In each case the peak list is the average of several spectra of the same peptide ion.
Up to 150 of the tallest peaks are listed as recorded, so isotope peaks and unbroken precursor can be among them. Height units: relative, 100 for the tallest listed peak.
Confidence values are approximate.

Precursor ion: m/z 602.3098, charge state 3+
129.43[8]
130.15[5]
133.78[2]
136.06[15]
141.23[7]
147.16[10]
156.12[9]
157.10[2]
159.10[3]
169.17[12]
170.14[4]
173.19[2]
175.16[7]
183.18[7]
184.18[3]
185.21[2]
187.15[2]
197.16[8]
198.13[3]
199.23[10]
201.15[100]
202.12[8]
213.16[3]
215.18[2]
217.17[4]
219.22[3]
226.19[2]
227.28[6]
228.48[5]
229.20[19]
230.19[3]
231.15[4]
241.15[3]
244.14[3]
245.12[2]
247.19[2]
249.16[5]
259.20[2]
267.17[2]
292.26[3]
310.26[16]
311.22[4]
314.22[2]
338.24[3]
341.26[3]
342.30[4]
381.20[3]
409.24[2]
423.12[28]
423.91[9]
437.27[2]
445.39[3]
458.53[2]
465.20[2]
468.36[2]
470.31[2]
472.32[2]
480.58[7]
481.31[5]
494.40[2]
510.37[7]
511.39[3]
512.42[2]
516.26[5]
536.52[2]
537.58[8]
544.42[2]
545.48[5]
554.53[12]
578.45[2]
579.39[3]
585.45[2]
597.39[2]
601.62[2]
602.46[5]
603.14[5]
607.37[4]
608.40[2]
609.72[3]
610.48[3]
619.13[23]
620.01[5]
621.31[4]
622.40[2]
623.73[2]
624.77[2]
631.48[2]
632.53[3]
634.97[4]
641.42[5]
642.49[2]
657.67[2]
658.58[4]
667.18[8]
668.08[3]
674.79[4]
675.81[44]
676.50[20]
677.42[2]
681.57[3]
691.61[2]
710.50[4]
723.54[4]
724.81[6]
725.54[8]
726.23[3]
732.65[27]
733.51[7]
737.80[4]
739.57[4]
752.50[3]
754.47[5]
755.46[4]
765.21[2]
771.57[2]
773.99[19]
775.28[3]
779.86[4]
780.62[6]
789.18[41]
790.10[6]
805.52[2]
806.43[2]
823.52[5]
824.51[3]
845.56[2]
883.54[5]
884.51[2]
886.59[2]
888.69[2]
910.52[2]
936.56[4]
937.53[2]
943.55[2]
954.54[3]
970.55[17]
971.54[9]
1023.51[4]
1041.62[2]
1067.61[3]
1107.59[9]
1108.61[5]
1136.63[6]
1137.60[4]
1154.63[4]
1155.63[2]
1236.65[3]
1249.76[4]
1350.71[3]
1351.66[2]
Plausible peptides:
1. DILLNEHSELMSLYK: near certain
Modified residues: none
Calculated mass: 1803.9077 Da
Explained intensity: 46%
Backbone bonds with an ion: 13 of 14
Peak labels: a2 (201.15), y11^2+ (675.81), y13^2+ (789.18), y3 (423.12), y12^2+ (732.65), y10^2+ (619.13), b2 (229.20), y8 (970.55), y2 (310.26), immonium Y (136.06), y9^2+ (554.53), y1 (147.16), y8 iso1 (971.54), y9 (1107.59), y4 (510.37), y5 (641.42), y7 (883.54), y6 (754.47), y9 iso1 (1108.61), b3 (342.30), y10 (1236.65), y4 iso1 (511.39), y11 (1350.71), a3 (314.22), y7 iso1 (884.51), y5 iso1 (642.49), y11 iso1 (1351.66)

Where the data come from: The analysed material came from Zea mays. Dissociation method: HCD. Expect fragment mass errors of up to 0.5 m/z.